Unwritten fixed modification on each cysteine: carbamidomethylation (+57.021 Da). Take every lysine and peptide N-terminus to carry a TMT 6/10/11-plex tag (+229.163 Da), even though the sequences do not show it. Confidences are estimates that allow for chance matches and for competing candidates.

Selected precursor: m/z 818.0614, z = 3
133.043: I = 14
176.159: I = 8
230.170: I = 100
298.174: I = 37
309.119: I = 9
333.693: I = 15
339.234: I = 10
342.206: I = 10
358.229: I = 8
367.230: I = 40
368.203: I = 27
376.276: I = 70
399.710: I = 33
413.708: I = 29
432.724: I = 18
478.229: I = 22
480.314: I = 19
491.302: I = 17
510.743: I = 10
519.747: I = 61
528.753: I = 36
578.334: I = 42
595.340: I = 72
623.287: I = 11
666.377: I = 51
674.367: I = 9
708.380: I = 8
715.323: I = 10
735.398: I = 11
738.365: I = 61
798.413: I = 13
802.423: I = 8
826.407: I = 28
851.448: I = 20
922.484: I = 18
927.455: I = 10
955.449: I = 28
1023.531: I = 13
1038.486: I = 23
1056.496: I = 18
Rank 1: HLDACETMGNATAICSDK 99%
Mods: only the fixed ones
Elemental formula: C94[13C]8H168N26[15N]2O35S3
Matched intensity: 84%
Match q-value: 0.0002
Order taken from the database: M8-A11
Explained peaks:
  133.04 immonium C(cam)
  230.17 intact tag
  298.17 b3^2
  333.69 b4^2
  339.23 a1
  367.23 b1
  376.28 y1
  413.71 b5^2
  478.23 b6^2
  480.31 b2
  491.30 y2
  519.75 b7-18^2
  528.75 b7^2
  578.33 y3
  595.34 b3
  666.38 b4
  715.32 b11^2
  738.37 y4
  798.41 a5
  826.41 b5
  851.45 y5
  922.48 y6
  927.46 a6
  955.45 b6
  1023.53 y7
  1038.49 b7-18
  1056.50 b7

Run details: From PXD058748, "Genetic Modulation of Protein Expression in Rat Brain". Sample organism: Rattus norvegicus. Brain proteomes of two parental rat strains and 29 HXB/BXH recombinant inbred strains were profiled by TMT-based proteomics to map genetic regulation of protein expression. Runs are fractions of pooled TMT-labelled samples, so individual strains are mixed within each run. Recorded for this sample: material: whole brain. The sample was digested using trypsin. Measured on Orbitrap Fusion (HCD).